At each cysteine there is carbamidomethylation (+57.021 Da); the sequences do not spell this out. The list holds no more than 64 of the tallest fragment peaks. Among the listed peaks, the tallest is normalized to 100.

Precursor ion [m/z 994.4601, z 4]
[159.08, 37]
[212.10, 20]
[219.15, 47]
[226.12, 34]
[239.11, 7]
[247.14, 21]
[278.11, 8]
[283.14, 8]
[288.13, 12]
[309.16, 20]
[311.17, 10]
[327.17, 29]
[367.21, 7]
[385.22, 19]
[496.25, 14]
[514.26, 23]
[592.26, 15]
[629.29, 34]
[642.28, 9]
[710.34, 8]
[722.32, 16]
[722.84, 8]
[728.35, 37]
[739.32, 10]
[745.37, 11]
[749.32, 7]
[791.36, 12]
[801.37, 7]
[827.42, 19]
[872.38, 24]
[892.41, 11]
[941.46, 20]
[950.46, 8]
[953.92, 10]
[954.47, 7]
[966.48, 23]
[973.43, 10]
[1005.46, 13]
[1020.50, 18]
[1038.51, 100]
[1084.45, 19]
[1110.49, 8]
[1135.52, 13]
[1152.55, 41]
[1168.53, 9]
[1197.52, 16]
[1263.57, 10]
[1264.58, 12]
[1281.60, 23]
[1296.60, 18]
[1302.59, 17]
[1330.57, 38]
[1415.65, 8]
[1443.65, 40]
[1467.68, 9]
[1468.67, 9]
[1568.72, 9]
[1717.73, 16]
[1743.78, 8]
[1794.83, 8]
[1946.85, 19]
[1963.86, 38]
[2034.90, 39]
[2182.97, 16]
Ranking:
1) FVANCFPHHGYIWNYGAFPQTWENPNVVDEHTK - 99%
PTMs: only the fixed ones
Mass error: +1.3 ppm
Share of listed intensity explained: 76%
Cleavages seen: 22 of 32
From protein: Inorganic pyrophosphatase (g.23626, A0A1B6EPR7)
Order taken from the database: F1-V2, A3-C5, P7-H8, G10-Y11, W13-N14, F18-Q20, H31-K33
Identified fragments: 212.10 = int(NP) | 219.15 = a2 | 226.12 = int(PQ) | 239.11 = int(HT) | 247.14 = b2 | 278.11 = int(NY) | 288.13 = int(TW) | 309.16 = int(PQT-H2O) | 311.17 = int(PNV) | 327.17 = int(PQT) | 367.21 = y3-H2O | 385.22 = y3 | 496.25 = y4-H2O | 514.26 = y4 | 592.26 = b5 | 629.29 = y5 | 642.28 = int(PQTWE) | 710.34 = y6-H2O | 728.35 = y6 | 739.32 = b6 | 827.42 = y7 | 872.38 = b14(2+) | 941.46 = y8 | 953.92 = b15(2+) | 973.43 = b8 | 1020.50 = y9-H2O | 1038.51 = y9 | 1110.49 = b9 | 1135.52 = y10-NH3 | 1152.55 = y10 | 1197.52 = b30(3+) | 1264.58 = y11-NH3 | 1281.60 = y11 | 1330.57 = b11 | 1415.65 = a12 | 1443.65 = b12 | 1467.68 = y12 | 1568.72 = y13 | 1743.78 = b14 | 1946.85 = b16-NH3 | 1963.86 = b16 | 2034.90 = b17

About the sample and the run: The sample: organism: Cuerna striata; material: spermatostyles (pooled from several males); extract: SDS-PAGE gel slice, in-gel tryptic digest; fraction: gel slice 3. Protease for the digest: trypsin. Measurements were performed with Orbitrap Fusion Lumos as the instrument.